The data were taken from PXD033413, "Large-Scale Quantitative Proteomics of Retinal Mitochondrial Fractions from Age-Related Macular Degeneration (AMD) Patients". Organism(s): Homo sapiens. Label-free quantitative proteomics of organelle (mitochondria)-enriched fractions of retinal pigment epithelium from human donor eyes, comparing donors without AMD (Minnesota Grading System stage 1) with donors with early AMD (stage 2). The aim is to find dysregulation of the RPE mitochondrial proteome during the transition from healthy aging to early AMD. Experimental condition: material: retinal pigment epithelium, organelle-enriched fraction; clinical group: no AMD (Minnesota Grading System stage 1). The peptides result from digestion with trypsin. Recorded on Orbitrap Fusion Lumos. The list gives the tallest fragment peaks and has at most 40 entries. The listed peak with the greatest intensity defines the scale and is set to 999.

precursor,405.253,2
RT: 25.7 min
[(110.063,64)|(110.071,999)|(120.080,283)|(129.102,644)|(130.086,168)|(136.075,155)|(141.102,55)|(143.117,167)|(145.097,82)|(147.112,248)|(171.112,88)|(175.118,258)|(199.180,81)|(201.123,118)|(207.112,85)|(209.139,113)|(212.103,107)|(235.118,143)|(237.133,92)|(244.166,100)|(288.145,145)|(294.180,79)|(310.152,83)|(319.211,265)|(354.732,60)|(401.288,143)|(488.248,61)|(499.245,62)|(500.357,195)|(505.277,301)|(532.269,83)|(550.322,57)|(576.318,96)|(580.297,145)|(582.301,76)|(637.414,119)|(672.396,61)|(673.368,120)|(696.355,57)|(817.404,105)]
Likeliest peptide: TAHVILR, probability 0.99
Modifications: none; Elemental formula: C36H64N12O9; Monoisotopic mass: 808.4919 Da; Explained intensity: 35%; Organism: Homo sapiens; Measured neutral mass: 808.491 Da
Annotation:
| m/z | ion |
|---|---|
| 110.071 | imm. H |
| 145.097 | a2 |
| 175.118 | y1 |
| 310.152 | b3 |
| 319.211 | y5^2 |
| 354.732 | y6^2 |
| 401.288 | y3 |
| 500.357 | y4 |
| 637.414 | y5 |